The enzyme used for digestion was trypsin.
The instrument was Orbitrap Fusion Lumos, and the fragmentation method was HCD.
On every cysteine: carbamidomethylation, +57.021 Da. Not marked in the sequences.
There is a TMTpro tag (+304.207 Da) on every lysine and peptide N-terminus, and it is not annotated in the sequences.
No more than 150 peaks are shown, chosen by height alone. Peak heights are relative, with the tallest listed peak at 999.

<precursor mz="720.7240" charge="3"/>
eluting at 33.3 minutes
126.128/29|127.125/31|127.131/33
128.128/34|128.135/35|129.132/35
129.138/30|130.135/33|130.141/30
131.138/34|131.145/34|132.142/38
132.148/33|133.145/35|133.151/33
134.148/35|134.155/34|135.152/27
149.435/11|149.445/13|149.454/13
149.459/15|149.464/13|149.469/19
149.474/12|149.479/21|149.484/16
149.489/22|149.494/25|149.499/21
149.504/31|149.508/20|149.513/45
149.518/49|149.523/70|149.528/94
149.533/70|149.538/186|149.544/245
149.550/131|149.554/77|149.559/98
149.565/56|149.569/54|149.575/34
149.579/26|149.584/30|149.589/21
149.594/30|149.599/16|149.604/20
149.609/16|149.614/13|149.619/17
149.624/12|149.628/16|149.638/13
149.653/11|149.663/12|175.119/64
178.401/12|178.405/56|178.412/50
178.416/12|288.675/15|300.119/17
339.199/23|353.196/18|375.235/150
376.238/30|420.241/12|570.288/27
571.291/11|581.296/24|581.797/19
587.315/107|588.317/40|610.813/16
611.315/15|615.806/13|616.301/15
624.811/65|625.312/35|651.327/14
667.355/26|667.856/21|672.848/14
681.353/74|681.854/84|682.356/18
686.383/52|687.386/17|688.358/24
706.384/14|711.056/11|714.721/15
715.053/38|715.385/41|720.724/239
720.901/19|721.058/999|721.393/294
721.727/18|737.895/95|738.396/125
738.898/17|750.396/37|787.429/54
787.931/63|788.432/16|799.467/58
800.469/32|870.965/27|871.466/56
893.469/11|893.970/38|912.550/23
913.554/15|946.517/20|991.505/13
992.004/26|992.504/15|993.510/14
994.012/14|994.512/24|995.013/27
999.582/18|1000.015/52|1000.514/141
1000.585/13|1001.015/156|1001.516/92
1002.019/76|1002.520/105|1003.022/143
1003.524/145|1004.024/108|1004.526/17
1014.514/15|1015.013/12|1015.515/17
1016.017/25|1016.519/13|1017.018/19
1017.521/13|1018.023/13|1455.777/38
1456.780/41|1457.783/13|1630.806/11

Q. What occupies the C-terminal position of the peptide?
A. R (arginine).

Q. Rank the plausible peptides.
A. DREPGTSNSLLVPDSLR
Confidence: 99%
Other contenders: none in contention

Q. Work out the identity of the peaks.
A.
175.119,y1
375.235,y3
587.315,y5
686.383,y6
799.467,y7
912.550,y8
999.582,y9
1455.777,y14
870.965,y16 2+
420.241,b1
288.675,b2 2+
353.196,b3 2+
581.296,b8 2+
624.811,b9 2+
681.353,b10 2+
737.895,b11 2+
787.429,b12 2+
893.469,b14 2+
570.288,y5-NH3
688.358,b3-NH3
615.806,b9-H2O 2+
616.301,b9-NH3 2+
1456.780,b11-H2O
714.721,precursor-H2O 3+
715.053,precursor-NH3 3+
720.724,precursor 3+
300.119,internal PDS
126.128,reporter ion
127.125,reporter ion
127.131,reporter ion
128.128,reporter ion
128.135,reporter ion
129.132,reporter ion
129.138,reporter ion
130.135,reporter ion
130.141,reporter ion
131.138,reporter ion
131.145,reporter ion
132.142,reporter ion
132.148,reporter ion
133.145,reporter ion
133.151,reporter ion
134.148,reporter ion
134.155,reporter ion
135.152,reporter ion
376.238,y3 13C
571.291,y5-NH3 13C
581.797,b8 2+ 13C
588.317,y5 13C
625.312,b9 2+ 13C
681.854,b10 2+ 13C
682.356,b10 2+ 13C2
687.386,y6 13C
715.385,precursor-NH3 3+ 13C
738.396,b11 2+ 13C
738.898,b11 2+ 13C2
787.931,b12 2+ 13C
788.432,b12 2+ 13C2
800.469,y7 13C
871.466,y16 2+ 13C
913.554,y8 13C
1000.585,y9 13C
1457.783,b11-H2O 13C

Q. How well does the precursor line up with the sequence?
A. Error in ppm: -0.2 (calculated m/z 720.7242).

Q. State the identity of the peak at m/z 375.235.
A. You are looking at y3 at m/z 375.235, which corresponds to the last 3 residues (SLR), charge 1+.

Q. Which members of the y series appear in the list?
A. y1, y3, y5, y6, y7, y8, y9, y14 and y16.

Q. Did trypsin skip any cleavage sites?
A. The chain stayed uncut after R2, which makes 1.